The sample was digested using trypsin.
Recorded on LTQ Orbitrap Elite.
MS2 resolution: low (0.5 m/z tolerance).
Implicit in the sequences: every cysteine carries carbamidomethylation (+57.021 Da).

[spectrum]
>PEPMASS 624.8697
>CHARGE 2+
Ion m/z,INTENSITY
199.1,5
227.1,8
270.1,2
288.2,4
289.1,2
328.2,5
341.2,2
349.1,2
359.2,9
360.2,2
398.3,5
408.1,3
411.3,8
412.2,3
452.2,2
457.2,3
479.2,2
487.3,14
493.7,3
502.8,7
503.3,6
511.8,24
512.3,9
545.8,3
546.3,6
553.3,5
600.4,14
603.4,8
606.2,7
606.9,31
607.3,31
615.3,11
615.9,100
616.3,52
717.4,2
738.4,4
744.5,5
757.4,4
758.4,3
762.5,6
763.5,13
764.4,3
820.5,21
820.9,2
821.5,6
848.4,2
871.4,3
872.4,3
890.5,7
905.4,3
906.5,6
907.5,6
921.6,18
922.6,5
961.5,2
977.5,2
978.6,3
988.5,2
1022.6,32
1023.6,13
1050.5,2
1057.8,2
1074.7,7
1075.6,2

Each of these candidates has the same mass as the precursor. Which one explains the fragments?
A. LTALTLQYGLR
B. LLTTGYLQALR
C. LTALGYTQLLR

Answer: B
Matches (b and y ions) = 3 for A, 15 for B and 4 for C.

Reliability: high, 99%
Fragment matches: b2+ 227.1, y2+ 288.2, b3+ 328.2, y3-H2O+ 341.2, y3+ 359.2, y3+ iso1 360.2, b4-H2O+ 411.3, b4-H2O+ iso1 412.2, y4+ 487.3, y9++ 511.8, y5+ 600.4, prec-H2O++ 615.9, b7-H2O+ 744.5, b7+ 762.5, y6+ 763.5, y6+ iso1 764.4, y7+ 820.5, b8+ 890.5, y8+ 921.6, y8+ iso1 922.6, b9+ 961.5, y9+ 1022.6, y9+ iso1 1023.6, b10+ 1074.7, b10+ iso1 1075.6